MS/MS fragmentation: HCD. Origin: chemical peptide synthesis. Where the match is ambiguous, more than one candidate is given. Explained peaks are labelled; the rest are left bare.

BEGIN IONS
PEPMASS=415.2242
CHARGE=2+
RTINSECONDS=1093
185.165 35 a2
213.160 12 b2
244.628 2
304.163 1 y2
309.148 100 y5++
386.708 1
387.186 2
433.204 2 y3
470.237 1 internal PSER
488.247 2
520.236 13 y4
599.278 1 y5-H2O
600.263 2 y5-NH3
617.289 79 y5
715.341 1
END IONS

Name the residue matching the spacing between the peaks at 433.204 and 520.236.
With a residue mass of 87.032, serine (S) matches the gap of 87.032.

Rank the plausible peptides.
LVPSERE
Confidence in the match: almost certain
Close rivals: none

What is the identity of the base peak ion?
For m/z 309.148, the assignment is y5++: the last 5 residues (PSERE), charge 2+.

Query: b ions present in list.
b2.